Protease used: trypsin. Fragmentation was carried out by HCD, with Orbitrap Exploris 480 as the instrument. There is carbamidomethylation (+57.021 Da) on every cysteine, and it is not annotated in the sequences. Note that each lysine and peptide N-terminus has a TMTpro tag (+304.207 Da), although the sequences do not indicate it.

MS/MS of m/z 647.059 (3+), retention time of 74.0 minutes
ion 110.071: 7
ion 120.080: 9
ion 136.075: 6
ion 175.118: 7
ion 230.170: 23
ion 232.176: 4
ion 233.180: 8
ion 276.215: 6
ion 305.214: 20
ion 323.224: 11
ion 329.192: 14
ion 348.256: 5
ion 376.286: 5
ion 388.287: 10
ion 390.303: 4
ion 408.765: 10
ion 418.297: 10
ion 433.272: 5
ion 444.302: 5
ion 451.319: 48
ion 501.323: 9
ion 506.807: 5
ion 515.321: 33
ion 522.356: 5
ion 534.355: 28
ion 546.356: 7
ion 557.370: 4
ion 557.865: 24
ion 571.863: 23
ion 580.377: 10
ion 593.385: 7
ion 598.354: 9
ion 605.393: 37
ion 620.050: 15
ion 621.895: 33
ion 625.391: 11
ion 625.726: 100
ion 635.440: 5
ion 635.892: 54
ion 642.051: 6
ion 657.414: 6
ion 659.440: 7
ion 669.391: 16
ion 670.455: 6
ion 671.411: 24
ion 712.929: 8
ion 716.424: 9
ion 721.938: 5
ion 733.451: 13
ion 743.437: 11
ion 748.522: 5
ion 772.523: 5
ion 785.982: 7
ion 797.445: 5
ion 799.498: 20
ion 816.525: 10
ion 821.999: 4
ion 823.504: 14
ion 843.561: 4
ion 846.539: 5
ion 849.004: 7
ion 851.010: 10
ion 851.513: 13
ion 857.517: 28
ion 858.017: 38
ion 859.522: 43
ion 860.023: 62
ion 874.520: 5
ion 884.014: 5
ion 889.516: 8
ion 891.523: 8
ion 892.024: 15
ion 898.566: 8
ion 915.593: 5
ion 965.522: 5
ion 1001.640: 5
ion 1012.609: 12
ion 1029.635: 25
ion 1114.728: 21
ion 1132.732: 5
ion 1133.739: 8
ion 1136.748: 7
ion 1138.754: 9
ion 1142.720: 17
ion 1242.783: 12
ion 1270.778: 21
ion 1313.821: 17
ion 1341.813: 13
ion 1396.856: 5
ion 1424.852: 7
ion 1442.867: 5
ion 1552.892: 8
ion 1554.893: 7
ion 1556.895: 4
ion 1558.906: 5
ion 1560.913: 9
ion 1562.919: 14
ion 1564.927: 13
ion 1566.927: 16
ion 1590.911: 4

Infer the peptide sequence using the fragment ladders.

Given a precursor m/z of 647.059 and a charge of 3+, the neutral mass equals 1938.155 Da.

y ions: C-terminus first, starting mass water plus a proton (19.018):
y1 451.319: +432.301 = K(+304.21)
y2 598.354: +147.035 = M(+15.99)
y3 669.391: +71.037 = A
y4 797.445: +128.054 = Q
Gap between the last y ion and the whole peptide (MH+): 1141.72 = an unassigned stretch

The b series is read from the N-terminus and starts from a proton (1.007):
b1 418.297: +417.290 = L/I with the terminal +304.21
b? 816.525: +398.228 = an unassigned stretch
b? 915.593: +99.068 = V
b? 1029.635: +114.042 = N
b? 1142.720: +113.085 = L/I
b? 1270.778: +128.058 = Q
b? 1341.813: +71.035 = A
The gap from the last b ion to the whole peptide (MH+, less water) is 579.34, which corresponds to a gap (could be K(+304.21) + M(+15.99), in either order)

Together the steps give L<398.228>VNLQAM[Oxidation]K, with each open stretch written as its mass. Any L could be I.

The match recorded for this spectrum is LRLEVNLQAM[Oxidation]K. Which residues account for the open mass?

RLE accounts for the 398.228 gap (calc. 398.228).
Its calculated mass is 1938.158 Da, and the precursor gives 1938.155.

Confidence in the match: high
Fragment matches:
451.319	y1
598.354	y2
669.391	y3
797.445	y4
418.297	b1
816.525	b4
408.765	b4²⁺
915.593	b5
1029.635	b6
515.321	b6²⁺
1142.720	b7
571.863	b7²⁺
1270.778	b8
635.892	b8²⁺
1341.813	b9
671.411	b9²⁺
534.355	y2-CH4SO
605.393	y3-CH4SO
733.451	y4-CH4SO
846.539	y5-CH4SO
557.370	b2-NH3
670.455	b3-NH3
799.498	b4-NH3
898.566	b5-NH3
1012.609	b6-NH3
506.807	b6-NH3²⁺
1424.852	b10-CH4SO
390.303	a1
1001.640	a6
1114.728	a7
1242.783	a8
1313.821	a9
625.726	p-CH4SO³⁺
305.214	cleaved tag
Likely co-fragmented peptide: GAIILAK (2+), giving b2 433.272, y2 522.356, b3 546.356, y3 635.440, b4 659.440, y4 748.522, b5 772.523, b6 843.561